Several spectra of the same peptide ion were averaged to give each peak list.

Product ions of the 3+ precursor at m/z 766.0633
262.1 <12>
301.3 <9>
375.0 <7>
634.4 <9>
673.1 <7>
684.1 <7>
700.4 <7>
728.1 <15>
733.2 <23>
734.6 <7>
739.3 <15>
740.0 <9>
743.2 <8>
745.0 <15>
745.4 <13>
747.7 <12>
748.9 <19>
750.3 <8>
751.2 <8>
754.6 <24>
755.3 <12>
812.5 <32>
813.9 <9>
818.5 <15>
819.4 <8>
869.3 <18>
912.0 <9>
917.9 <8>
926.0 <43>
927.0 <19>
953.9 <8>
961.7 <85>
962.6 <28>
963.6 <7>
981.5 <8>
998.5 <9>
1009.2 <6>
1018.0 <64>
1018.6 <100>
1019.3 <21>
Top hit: NM(ox)LANLEQVNATYGPLLHPGK [99%]
Chemical formula: C101H162N28O31S
Organism: Escherichia coli
Stretches of unproven order: E7-Q8, N10-T12, G14-H18, P19-K21
Fragment ions: 301.3: y3, 818.5: y8, 981.5: y9, 634.4: y12^2, 684.1: y13^2, 812.5: y15^2, 869.3: y16^2, 926.0: y17^2, 961.7: y18^2, 1018.0: y19^2, 728.1: y20^3, 262.1: b2, 375.0: b3, 740.0: b13^2, 998.5: b18^2, 1009.2: y19-H2O^2, 819.4: y8+i

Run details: Sampled organism(s): Escherichia coli. Peptide fragmentation: CID. Expect fragment mass errors of up to 0.5 m/z.